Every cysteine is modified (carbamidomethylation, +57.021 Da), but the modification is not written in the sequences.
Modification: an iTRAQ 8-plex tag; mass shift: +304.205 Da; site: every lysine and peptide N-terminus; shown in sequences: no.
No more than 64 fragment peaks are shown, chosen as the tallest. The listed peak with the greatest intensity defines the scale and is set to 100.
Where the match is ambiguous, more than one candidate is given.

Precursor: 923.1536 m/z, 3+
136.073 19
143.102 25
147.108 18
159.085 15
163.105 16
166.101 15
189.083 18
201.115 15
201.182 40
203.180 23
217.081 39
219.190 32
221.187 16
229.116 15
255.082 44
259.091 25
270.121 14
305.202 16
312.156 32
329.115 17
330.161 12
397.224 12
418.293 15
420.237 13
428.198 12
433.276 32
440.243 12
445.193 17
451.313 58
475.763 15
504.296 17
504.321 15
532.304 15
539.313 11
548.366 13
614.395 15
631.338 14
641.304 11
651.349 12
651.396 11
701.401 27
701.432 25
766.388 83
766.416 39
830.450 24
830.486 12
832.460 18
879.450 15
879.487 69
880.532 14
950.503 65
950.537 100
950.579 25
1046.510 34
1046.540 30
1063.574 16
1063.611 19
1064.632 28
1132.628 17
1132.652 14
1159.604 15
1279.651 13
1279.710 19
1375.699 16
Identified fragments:
- y1 +K, 451.313
- y3 +SY, 701.401
- y4 +E, 830.450
- y6 +SE, 1046.540
- y7 +L, 1159.604
- y9 +DT, 1375.699
- b1 +Q, 433.276
- b4 +AFD, 766.416
- b5 +L, 879.487
- b6 +A, 950.537
- b7 +I, 1063.611
- b8-H2O, 1132.628
- internal-SELD, 445.193
Candidate: QAFDLAISELDTLSEESYK (very strong, 99%)
Modifications: only the fixed ones | Molecular formula: C109[13C]14H195N27[15N]2O42 | Monoisotopic mass: 2766.4425 Da | Error: -1.3 ppm | Bonds covered: 11 of 18 | Source protein: 14-3-3 domain-containing protein (Ahy_A10g051188, A0A445BBW8) | Location: 196-214 | Residues the ladder does not order: A2-D4, S8-L10, D11-T12, S14-E15, S17-Y18

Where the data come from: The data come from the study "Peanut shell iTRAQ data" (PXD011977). The sample was prepared from Arachis hypogaea. The sample: run type: fraction series; material: shell; extract: high-pH reversed-phase peptide fraction; itraq channels: mixed treatment conditions. Cleavage enzyme: trypsin. Measurements were performed with TripleTOF 5600 as the instrument.